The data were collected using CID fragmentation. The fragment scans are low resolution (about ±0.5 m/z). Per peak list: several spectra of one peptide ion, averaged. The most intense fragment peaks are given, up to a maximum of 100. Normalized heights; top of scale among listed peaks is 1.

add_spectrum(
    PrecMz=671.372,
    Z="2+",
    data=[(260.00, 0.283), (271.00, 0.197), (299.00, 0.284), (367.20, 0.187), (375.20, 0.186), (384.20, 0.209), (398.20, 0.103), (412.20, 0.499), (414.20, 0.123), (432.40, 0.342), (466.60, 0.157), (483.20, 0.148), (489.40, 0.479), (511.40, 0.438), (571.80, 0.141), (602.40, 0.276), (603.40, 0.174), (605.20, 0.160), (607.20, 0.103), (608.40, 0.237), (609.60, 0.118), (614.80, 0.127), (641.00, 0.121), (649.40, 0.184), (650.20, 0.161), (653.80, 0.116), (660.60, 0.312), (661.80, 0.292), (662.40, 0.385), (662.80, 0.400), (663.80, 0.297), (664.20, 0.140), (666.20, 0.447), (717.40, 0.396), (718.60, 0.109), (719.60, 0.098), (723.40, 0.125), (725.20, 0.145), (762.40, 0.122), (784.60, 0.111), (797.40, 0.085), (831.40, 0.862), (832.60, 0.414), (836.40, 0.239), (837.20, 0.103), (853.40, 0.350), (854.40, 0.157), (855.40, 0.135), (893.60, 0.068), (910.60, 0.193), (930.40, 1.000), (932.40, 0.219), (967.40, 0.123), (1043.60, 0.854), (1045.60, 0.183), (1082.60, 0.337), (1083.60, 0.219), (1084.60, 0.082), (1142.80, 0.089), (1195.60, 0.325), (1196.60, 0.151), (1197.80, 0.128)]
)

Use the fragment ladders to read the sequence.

The neutral mass calculated from the precursor m/z 671.372 and charge 2+ is 1340.729 Da.

y-ion ladder, read starting at the C-terminus, from H2O plus a proton (19.018):
y2 260.00: +240.98 = tentatively K/Q + L/I, order unknown
y3 375.20: +115.20 = D
y4 432.40: +57.20 = G
y5 489.40: +57.00 = G
y6 602.40: +113.00 = L/I
y7 717.40: +115.00 = D
y8 831.40: +114.00 = N
y9 930.40: +99.00 = V
y10 1043.60: +113.20 = L/I
y11 1142.80: +99.20 = V
Step from the last y ion to MH+: 198.94 = tentatively A + K/Q, order unknown

Stepping through the b ions from the N-terminus, beginning from a proton (1.007):
b 299.00: +297.99 = residues left unassigned
b 412.20: +113.20 = L/I
b 511.40: +99.20 = V
b 853.40: +342.00 = tentatively R + W, order unknown
b 910.60: +57.20 = G
b 967.40: +56.80 = G
b 1082.60: +115.20 = D
b 1195.60: +113.00 = L/I
Difference between MH+ less water and the last b ion: 128.13 = K/Q

Combined: <198.94>VLVNDLGGDL(K/Q). These steps give only the mass of each gap. I and L are not distinguished.

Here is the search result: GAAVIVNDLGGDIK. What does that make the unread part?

198.94 = GAA (calculated 199.096)
The whole peptide comes to 1340.730 Da, against 1340.729 measured.

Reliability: very strong, 99%
Explained peaks:
930.40  y9
831.40  y8
1043.60  y10
412.20  b5
489.40  y5
511.40  b6
832.60  y8 isotope
662.80  p-H2O++
717.40  y7
853.40  b9
432.40  y4
1082.60  b12
1195.60  b13
299.00  b4
260.00  y2
602.40  y6
836.40  b9-NH3
608.40  b7-NH3
1083.60  b12 isotope
384.20  a5
910.60  b10
375.20  y3
854.40  b9 isotope
1196.60  b13 isotope
483.20  a6
571.80  y11++
723.40  b8-NH3
967.40  b11
414.20  y4-H2O
609.60  b7-NH3 isotope
718.60  y7 isotope
1142.80  y11
893.60  b10-NH3